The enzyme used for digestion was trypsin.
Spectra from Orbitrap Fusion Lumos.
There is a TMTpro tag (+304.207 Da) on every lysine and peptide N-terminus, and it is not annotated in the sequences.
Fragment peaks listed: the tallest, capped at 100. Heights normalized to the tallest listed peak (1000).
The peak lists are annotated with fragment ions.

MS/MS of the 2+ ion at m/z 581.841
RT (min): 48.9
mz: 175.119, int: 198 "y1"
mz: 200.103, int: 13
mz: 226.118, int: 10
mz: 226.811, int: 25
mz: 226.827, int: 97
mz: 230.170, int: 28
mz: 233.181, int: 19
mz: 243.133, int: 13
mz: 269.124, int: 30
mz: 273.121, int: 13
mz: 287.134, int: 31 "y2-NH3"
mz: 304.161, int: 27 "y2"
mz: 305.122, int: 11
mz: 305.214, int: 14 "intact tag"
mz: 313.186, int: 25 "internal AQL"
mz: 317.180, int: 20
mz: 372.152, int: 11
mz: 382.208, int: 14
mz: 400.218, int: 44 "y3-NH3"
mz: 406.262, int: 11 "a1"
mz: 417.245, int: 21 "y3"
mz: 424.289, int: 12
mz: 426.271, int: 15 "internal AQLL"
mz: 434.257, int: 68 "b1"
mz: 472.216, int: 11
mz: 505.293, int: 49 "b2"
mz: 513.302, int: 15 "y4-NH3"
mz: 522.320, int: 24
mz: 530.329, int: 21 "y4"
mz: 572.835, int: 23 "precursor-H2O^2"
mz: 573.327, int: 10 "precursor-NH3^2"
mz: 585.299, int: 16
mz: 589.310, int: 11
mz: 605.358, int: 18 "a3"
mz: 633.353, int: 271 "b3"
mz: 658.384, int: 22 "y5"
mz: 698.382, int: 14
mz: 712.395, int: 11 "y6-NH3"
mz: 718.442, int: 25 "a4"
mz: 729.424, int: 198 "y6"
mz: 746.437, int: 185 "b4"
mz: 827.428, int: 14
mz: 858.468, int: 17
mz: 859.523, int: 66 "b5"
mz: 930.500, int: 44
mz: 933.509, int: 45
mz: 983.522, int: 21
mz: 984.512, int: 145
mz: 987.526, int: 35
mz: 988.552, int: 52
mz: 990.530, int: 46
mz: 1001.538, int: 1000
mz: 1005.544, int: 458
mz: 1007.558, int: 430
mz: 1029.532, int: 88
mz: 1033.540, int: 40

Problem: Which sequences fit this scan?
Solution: EAQLLER
ID confidence: 0.99

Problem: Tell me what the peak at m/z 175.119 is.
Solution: Peak at m/z 175.119, assigned y1: the last residue (R), charge 1+.

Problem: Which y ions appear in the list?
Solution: y1, y2, y3, y4, y5 and y6.

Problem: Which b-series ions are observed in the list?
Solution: b1, b2, b3, b4 and b5.